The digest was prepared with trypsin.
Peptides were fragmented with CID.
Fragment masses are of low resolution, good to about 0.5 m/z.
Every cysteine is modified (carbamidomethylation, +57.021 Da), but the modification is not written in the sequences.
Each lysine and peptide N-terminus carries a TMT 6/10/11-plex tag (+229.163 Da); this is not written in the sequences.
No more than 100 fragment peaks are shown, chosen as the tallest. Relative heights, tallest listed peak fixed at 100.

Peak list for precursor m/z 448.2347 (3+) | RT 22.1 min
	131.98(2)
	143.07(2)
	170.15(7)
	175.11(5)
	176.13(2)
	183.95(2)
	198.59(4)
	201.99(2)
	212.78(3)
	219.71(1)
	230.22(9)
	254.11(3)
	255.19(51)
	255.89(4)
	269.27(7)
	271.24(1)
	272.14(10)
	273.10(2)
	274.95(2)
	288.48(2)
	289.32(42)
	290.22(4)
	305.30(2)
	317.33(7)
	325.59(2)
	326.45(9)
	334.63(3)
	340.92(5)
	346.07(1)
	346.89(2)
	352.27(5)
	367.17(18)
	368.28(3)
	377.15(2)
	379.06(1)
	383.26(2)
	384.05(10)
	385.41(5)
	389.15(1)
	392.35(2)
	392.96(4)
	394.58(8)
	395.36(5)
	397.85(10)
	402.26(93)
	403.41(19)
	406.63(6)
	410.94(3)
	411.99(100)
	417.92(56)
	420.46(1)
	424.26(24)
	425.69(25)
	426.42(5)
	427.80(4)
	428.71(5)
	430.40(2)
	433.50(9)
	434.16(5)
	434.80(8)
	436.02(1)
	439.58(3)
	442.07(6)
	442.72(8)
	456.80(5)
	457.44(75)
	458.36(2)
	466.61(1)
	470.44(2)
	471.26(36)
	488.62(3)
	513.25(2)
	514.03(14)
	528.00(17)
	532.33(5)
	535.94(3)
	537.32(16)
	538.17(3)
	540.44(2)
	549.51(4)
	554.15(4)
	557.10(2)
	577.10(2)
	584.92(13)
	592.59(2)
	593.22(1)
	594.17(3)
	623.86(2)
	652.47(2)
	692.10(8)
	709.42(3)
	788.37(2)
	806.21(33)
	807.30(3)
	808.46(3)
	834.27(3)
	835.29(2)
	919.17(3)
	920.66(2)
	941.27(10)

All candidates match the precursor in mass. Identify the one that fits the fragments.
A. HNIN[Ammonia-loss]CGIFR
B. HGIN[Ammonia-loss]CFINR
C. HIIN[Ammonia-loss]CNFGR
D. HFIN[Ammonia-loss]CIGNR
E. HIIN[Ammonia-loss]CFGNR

Answer: B
Number of matched b and y ions: 11 for A, 22 for B, 9 for C, 11 for D and 10 for E.

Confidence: highly likely
Fragment assignments:
175.11 y1+
289.32 y2+
402.26 y3+
709.42 y5+
806.21 y6+
367.17 b1+
424.26 b2+
537.32 b3+
397.85 b5++
471.26 b6++
528.00 b7++
584.92 b8++
272.14 y2-NH3+
368.28 b1+ 13C
403.41 y3+ 13C
538.17 b3+ 13C
807.30 y6+ 13C